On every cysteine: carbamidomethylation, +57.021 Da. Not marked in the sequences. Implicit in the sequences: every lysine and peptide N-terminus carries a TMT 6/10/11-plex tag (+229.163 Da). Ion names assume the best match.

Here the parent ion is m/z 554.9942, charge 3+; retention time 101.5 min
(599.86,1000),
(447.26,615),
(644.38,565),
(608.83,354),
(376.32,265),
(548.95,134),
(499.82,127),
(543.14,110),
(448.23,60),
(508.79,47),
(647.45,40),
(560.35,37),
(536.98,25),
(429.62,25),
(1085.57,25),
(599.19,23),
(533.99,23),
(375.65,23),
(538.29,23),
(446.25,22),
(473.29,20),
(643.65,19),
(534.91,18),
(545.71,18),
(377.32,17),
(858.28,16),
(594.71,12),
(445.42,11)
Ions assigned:
  376.32 y1
  447.26 y2
  560.35 y3
  647.45 y4
  429.62 b6++
  473.29 b7++
  608.83 b10++
  644.38 b11++
  499.82 b8-H2O++
  1085.57 b9-H2O
  599.86 b10-H2O++
  543.14 b9-H2O++ or y3-NH3
  548.95 precursor-H2O+++
  377.32 y1 13C
  448.23 y2 13C
Putative peptide: TLADEVSASLAK, probability 90%
Molecular formula: C67[13C]8H129N15[15N]2O24
Monoisotopic mass: 1661.9605 Da
Error: +0.1 ppm
Matched intensity: 92%
Bond coverage: 6 of 11
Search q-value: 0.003
From protein: Microtubule-associated protein tau (Mapt, P10637)
Protein positions: 719-730
Protein's organism: Mus musculus
Neutral mass: 1661.961 Da
Cleavage: one end was not made by the enzyme

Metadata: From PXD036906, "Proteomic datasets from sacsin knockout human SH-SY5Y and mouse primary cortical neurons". The sample originates from Mus musculus. The sample was digested using trypsin. Fragmentation method: CID. Fragment m/z values are accurate only to about 0.5.